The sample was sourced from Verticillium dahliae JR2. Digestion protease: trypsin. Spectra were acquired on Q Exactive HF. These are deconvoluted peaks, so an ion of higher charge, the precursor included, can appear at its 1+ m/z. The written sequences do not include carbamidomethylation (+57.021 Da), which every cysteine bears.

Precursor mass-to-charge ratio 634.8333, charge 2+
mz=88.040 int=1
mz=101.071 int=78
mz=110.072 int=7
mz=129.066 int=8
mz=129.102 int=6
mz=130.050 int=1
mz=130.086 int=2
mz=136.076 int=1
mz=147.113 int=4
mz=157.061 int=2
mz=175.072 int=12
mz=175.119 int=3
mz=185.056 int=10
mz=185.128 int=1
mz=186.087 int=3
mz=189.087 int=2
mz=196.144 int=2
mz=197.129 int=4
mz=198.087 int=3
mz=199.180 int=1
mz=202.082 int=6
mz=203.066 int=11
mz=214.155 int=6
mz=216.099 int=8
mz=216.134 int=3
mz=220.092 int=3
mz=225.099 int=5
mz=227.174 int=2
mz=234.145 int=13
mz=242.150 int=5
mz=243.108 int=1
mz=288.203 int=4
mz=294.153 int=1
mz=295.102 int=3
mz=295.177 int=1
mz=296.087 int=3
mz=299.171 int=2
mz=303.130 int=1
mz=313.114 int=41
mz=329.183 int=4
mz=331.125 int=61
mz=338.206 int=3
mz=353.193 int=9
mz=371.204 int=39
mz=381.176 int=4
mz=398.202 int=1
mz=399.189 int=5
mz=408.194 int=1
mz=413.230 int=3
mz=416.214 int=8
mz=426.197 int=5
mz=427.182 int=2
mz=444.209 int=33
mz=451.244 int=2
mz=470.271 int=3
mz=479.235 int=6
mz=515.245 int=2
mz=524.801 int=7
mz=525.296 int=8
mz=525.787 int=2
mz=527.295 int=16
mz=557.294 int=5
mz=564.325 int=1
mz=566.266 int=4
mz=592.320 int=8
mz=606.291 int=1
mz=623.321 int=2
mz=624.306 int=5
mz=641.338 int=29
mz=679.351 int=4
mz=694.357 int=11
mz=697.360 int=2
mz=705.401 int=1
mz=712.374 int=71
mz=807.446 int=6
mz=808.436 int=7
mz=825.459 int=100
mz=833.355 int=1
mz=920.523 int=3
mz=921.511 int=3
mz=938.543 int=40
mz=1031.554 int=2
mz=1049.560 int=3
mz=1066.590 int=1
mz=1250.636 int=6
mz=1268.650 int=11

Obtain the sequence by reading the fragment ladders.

At charge 2+, a precursor m/z of 634.8333 gives a neutral mass of 1267.652 Da.

y series read C-terminus first; origin at water plus a proton (19.018):
y1 147.113: +128.095 = K
y2 234.145: +87.032 = S
y3 371.204: +137.059 = H
y4 470.271: +99.067 = V
y5 527.295: +57.024 = G
y6 641.338: +114.043 = N
y7 712.374: +71.036 = A
y8 825.459: +113.085 = L/I
y9 938.543: +113.084 = L/I
How far from the last y ion to MH+? 330.12 = an open gap

The b series goes from the N-terminus, and its starting value is a proton (1.007):
b2 203.066: +202.059 = a gap consistent with A + M, or D + S
b3 331.125: +128.059 = Q
b4 444.209: +113.084 = L/I
b5 557.294: +113.085 = L/I

That gives <202.059>QLLANGVHSK; these steps do not settle the rest. Leu and Ile weigh the same, so both are written L.

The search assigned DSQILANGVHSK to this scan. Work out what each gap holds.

Gap 202.059 -> DS (202.059)
The peptide's calculated mass is 1267.652 Da.

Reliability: very high
What each peak is: 88.04 -> a1, 101.07 -> Imm-Q, 110.07 -> Imm-H, 129.10 -> y1-H2O, 130.09 -> y1-NH3, 147.11 -> y1, 175.07 -> a2, 185.06 -> b2-H2O, 185.13 -> internal-LA, 186.09 -> internal-AN, 198.09 -> internal-SQ-H2O, 199.18 -> internal-IL-CO, 203.07 -> b2, 214.16 -> internal-QI-CO, 216.10 -> internal-SQ, 216.13 -> y2-H2O, 225.10 -> internal-HS, 227.17 -> internal-IL, 234.15 -> y2, 242.15 -> internal-QI, 243.11 -> internal-ANG, 299.17 -> internal-LAN, 303.13 -> a3, 313.11 -> b3-H2O, 329.18 -> internal-SQI, 331.13 -> b3, 353.19 -> y3-H2O, 371.20 -> y3, 413.23 -> y8++, 416.21 -> a4, 426.20 -> b4-H2O, 427.18 -> b4-NH3, 444.21 -> b4, 470.27 -> y4, 524.80 -> y10-H2O++, 525.30 -> y10-NH3++, 527.30 -> y5, 557.29 -> b5, 623.32 -> y6-H2O, 624.31 -> y6-NH3, 641.34 -> y6, 694.36 -> y7-H2O, 712.37 -> y7, 807.45 -> y8-H2O, 808.44 -> y8-NH3, 825.46 -> y8, 920.52 -> y9-H2O, 921.51 -> y9-NH3, 938.54 -> y9